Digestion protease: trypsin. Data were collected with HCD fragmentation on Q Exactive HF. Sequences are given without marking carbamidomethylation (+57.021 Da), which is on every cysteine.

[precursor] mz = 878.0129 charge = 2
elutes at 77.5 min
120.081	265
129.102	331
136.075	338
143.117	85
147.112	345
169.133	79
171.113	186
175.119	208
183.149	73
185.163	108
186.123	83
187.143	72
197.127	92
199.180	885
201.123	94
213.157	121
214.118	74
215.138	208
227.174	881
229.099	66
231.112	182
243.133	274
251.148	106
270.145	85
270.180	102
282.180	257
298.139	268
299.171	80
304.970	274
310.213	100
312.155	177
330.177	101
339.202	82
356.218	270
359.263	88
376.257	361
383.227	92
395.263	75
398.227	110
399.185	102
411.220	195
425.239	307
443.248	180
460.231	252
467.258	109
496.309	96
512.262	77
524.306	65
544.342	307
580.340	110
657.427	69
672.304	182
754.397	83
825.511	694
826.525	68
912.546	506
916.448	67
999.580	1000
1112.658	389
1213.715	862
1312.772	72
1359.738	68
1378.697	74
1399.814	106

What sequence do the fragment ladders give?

The precursor sits at m/z 878.0129 with charge 2+, so the neutral mass is 1754.011 Da.

Here is the y series, read from the C-terminus and starting from water plus a proton (19.018):
y1 147.112: +128.094 = K
y3 359.263: +212.151 = a gap consistent with L/I + V
y5 544.342: +185.079 = a gap consistent with A + N, or G + Q
y6 657.427: +113.085 = L/I
y8 825.511: +168.084 = a gap consistent with A + P
y9 912.546: +87.035 = S
y10 999.580: +87.034 = S
y11 1112.658: +113.078 = L/I
y12 1213.715: +101.057 = T
y13 1312.772: +99.057 = V
y14 1399.814: +87.042 = S
From the final y ion to the whole peptide (MH+): 355.20 = an open gap

Series: b; read from: N-terminus; start: a proton (1.007):
b2 227.174: +226.167 = maybe L/I + L/I
b3 356.218: +129.044 = E
b4 443.248: +87.030 = S

These singly charged ions give only part of the sequence: [226.167 Da]ESVTLSS[168.084 Da]L[185.079 Da][212.151 Da]K. L is written for L/I.

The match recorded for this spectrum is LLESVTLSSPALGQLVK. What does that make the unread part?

LL accounts for the 226.167 gap (calc. 226.168).
PA accounts for the 168.084 gap (calc. 168.090).
GQ accounts for the 185.079 gap (calc. 185.080).
LV accounts for the 212.151 gap (calc. 212.152).
Total: 1754.019 Da calculated, 1754.011 Da from the precursor.

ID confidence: 99%
Ions assigned: 129.102 -> y(1)-H2O, 143.117 -> internal LG-CO, 147.112 -> y(1), 171.113 -> internal LG, 185.163 -> internal LV-CO, 187.143 -> internal TL-CO, 197.127 -> internal TL-H2O, 199.180 -> a(2), 201.123 -> internal VT, 213.157 -> internal LV, 215.138 -> internal TL, 227.174 -> b(2), 243.133 -> internal LE, 282.180 -> internal PAL, 299.171 -> internal LGQ, 339.202 -> internal PALG, 356.218 -> b(3), 359.263 -> y(3), 425.239 -> b(4)-H2O, 443.248 -> b(4), 467.258 -> internal PALGQ, 524.306 -> b(5)-H2O, 544.342 -> y(5), 580.340 -> internal PALGQL, 657.427 -> y(6), 825.511 -> y(8), 912.546 -> y(9), 999.580 -> y(10), 1112.658 -> y(11), 1213.715 -> y(12), 1312.772 -> y(13), 1399.814 -> y(14)